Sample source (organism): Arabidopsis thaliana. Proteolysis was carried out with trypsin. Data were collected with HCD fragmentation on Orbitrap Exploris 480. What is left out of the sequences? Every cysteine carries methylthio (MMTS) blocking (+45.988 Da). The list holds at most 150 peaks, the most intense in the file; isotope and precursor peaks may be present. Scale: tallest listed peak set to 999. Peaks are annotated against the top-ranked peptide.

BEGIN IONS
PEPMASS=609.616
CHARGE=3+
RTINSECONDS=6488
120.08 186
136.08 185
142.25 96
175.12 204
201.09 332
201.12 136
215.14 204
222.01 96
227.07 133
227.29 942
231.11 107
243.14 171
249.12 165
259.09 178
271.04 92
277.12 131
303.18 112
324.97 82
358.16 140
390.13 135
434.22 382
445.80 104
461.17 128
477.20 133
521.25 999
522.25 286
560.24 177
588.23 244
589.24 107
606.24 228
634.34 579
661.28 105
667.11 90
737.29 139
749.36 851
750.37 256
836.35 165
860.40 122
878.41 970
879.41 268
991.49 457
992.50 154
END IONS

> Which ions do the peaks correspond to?
521.25 is y4, 878.41 is y7, 749.36 is y6, 634.34 is y5, 991.49 is y8, 434.22 is y3, 201.09 is AE internal, 522.25 is y4 M+1, 879.41 is y7 M+1, 750.37 is y6 M+1, 588.23 is b5-H2O, 606.24 is b5, 215.14 is LE-CO internal, 175.12 is y1, 120.08 is F immonium, 259.09 is EE internal, 243.14 is LE internal, 836.35 is b7, 249.12 is a2, 992.50 is y8 M+1, 358.16 is LED internal, 737.29 is b6, 201.12 is IS internal, 390.13 is EEM internal, 477.20 is b4, 277.12 is b2, 461.17 is AEEM internal, 860.40 is y7-H2O, 303.18 is y2, 589.24 is b5-H2O M+1

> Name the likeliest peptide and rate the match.
EFAEEMVLEDISMQR
P(correct): 99%
Could also be: none